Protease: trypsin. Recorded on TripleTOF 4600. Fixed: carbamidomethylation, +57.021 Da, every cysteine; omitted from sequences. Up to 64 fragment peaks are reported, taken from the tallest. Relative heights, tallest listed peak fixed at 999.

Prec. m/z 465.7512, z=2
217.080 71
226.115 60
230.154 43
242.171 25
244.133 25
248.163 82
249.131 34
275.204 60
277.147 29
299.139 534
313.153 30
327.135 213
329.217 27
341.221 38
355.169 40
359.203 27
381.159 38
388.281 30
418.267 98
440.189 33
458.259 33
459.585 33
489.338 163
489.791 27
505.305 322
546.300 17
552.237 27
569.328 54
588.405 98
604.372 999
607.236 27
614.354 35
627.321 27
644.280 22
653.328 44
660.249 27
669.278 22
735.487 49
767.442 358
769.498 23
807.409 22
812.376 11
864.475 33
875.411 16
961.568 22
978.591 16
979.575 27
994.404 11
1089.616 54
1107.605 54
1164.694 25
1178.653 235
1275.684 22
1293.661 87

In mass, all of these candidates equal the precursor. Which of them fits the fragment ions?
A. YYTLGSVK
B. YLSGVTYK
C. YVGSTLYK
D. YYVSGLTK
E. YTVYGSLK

Candidate D. Matched ions (b and y): 3 for A, 1 for B, 1 for C, 6 for D and 1 for E.

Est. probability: 0.99
Peak annotations:
| m/z | ion |
|---|---|
| 604.372 | y6 |
| 299.139 | a2 |
| 767.442 | y7 |
| 505.305 | y5 |
| 327.135 | b2 |
| 418.267 | y4 |
| 248.163 | y2 |
| 230.154 | y2-H2O |
| 552.237 | b5-H2O |
| 244.133 | internal VSG |